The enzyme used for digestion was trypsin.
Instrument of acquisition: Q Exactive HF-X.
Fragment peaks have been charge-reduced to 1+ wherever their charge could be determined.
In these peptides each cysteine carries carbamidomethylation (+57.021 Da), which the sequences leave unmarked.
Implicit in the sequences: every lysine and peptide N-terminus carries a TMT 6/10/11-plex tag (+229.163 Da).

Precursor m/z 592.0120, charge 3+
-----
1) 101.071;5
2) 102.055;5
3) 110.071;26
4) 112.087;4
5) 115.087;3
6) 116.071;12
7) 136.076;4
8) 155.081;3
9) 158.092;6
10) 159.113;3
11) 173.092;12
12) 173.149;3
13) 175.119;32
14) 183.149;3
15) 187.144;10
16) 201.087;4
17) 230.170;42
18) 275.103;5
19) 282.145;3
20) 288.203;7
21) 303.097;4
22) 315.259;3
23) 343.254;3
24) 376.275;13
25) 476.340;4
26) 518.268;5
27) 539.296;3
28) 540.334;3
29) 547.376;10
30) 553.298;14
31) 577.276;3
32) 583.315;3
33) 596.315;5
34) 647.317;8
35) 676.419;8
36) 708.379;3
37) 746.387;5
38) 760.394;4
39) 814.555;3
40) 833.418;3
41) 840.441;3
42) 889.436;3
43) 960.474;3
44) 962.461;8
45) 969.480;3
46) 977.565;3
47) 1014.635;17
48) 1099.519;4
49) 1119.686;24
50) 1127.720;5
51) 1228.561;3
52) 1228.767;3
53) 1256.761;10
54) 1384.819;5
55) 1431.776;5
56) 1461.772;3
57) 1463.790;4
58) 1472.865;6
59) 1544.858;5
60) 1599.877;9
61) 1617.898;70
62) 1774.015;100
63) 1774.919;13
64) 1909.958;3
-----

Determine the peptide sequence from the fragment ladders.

Taking the precursor at m/z 592.0120 with its charge of 3+, we get a neutral mass of 1773.014 Da.

y series, C-terminal residue first, counted from water plus a proton (19.018):
y1 175.119: +156.101 = R
y? 518.268: +343.149 = an unresolved gap
y? 647.317: +129.049 = E
y? 760.394: +113.077 = L/I
y? 889.436: +129.042 = E
y? 960.474: +71.038 = A
y? 1431.776: +471.302 = perhaps K(+229.16) + N (order unknown)
The last y ion falls 342.25 short of MH+, which corresponds to L/I with the terminal +229.16

Beginning at a proton (1.007), read the b ions from the N-terminus:
b1 343.254: +342.247 = L/I with the terminal +229.16
b3 814.555: +471.301 = perhaps K(+229.16) + N (order unknown)
b5 1014.635: +200.080 = perhaps A + E (order unknown)
b6 1127.720: +113.085 = L/I
b7 1256.761: +129.041 = E
b8 1384.819: +128.058 = Q
Last b ion to MH+ minus water: 371.19 = an unresolved gap

Between the cleavages of b 1384.819 and y 175.119, by the precursor mass: 215.09 = perhaps N + T, or Q + S (order unknown)

What the steps support is L[471.301 Da]AELEQ[215.09 Da]R; they leave the rest open. Read L as L or I.

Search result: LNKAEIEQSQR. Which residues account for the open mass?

Gap 471.301 -> NK[+229.1629] (471.301)
Gap 215.09 -> SQ (215.091)
Whole peptide: calculated 1773.015 Da, measured 1773.014.

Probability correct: 0.99
Assignments: immonium Q = 101.071 | immonium E = 102.055 | immonium R-NH3 = 112.087 | y_1-NH3 = 158.092 | y_1 = 175.119 | tag ion = 230.170 | a_1 = 315.259 | b_1 = 343.254 | y_4 = 518.268 | y_5 = 647.317 | y_6 = 760.394 | b_3 = 814.555 | y_7 = 889.436 | y_8 = 960.474 | b_5 = 1014.635 | b_6 = 1127.720 | a_7 = 1228.767 | b_7 = 1256.761 | b_8 = 1384.819 | y_10 = 1431.776 | p = 1774.015